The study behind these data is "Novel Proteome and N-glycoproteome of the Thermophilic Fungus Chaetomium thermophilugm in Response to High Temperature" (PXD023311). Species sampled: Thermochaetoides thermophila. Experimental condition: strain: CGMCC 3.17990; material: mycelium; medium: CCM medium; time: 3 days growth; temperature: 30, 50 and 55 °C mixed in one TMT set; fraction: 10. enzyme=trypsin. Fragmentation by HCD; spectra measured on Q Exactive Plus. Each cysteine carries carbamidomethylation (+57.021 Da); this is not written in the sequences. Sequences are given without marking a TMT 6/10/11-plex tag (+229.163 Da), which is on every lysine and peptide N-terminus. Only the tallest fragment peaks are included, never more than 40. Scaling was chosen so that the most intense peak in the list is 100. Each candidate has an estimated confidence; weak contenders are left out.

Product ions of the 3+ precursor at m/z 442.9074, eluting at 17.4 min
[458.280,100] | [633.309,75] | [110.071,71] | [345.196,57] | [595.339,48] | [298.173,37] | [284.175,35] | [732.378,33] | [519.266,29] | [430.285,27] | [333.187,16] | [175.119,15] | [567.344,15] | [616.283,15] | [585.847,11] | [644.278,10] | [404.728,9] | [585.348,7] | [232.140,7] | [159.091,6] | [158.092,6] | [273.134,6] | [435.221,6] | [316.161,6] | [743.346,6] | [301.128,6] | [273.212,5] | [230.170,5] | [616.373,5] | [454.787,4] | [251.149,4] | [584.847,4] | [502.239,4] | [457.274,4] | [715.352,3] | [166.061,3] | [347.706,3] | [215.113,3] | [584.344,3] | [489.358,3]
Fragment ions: 175.119 y1; 232.140 y2; 333.187 y3; 519.266 y4; 633.309 y5; 732.378 y6; 435.221 y7^2; 345.196 b1; 458.280 b2; 595.339 b3; 298.173 b3^2; 347.706 b4^2; 404.728 b5^2; 158.092 y1-NH3; 215.113 y2-NH3; 316.161 y3-NH3; 502.239 y4-NH3; 616.283 y5-NH3; 715.352 y6-NH3; 430.285 a2; 567.344 a3; 251.149 internal-IH; 273.134 internal-NW-CO; 301.128 internal-NW; 110.071 imm(H); 159.091 imm(W); 230.170 whole tag
Proposed sequence: DIHVNWTGR (prob. 0.99)
Explained intensity: 86% | Backbone bonds with an ion: 8 of 8 | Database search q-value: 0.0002 | Measured neutral mass: 1325.700 Da | Order not shown by the fragments: none